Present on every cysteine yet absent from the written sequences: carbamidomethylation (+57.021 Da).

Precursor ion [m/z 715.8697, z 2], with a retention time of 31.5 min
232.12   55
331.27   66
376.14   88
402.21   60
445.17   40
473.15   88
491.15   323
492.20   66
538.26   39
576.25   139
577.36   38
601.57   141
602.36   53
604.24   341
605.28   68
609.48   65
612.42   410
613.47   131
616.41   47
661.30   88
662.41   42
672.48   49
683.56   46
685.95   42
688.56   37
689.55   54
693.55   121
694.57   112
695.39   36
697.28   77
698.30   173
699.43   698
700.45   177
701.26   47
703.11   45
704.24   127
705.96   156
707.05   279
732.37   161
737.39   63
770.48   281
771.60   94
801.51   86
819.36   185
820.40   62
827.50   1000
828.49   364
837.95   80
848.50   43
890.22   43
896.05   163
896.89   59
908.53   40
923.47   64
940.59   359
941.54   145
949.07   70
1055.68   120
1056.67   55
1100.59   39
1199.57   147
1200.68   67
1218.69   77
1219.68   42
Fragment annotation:
| m/z | ion |
|---|---|
| 232.12 | y2 |
| 331.27 | y3 |
| 376.14 | b3 |
| 402.21 | y4 |
| 473.15 | b4-H2O |
| 491.15 | b4 |
| 492.20 | b4 isotope |
| 576.25 | a5 |
| 604.24 | b5 |
| 605.28 | b5 isotope |
| 612.42 | y6 |
| 613.47 | y6 isotope |
| 661.30 | b6 |
| 662.41 | b6 isotope |
| 699.43 | y7 |
| 700.45 | y7 isotope |
| 707.05 | parent-H2O++ |
| 732.37 | b7 |
| 770.48 | y8 |
| 771.60 | y8 isotope |
| 819.36 | b8 |
| 820.40 | b8 isotope |
| 827.50 | y9 |
| 828.49 | y9 isotope |
| 923.47 | y10-NH3 |
| 940.59 | y10 |
| 941.54 | y10 isotope |
| 1055.68 | y11 |
| 1056.67 | y11 isotope |
| 1100.59 | b11 |
| 1199.57 | b12 |
| 1218.69 | y12 |
| 1219.68 | y12 isotope |
Peptide call: PDYDLGASPLAVGR (99%)
Molecular formula: C63H99N17O21
Error: +3.3 ppm
Share of listed intensity explained: 74%
Backbone bonds with an ion: 10 of 13
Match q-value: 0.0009
From protein: ESX-3 secretion system protein EccC3 (eccC3, P9WNA9)
Species: Mycobacterium tuberculosis
Order not shown by the fragments: P1-D2, P9-L10, G13-R14

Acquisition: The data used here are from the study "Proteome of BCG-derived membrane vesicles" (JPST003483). Biological source: Mycobacterium tuberculosis variant bovis BCG. Sample conditions: strain: BCG; material: membrane vesicles; extract: SDS-PAGE in-gel tryptic digest. Proteins were proteolysed with trypsin. Source instrument: LTQ Orbitrap Velos Pro. The fragment scans are low resolution (about ±0.5 m/z).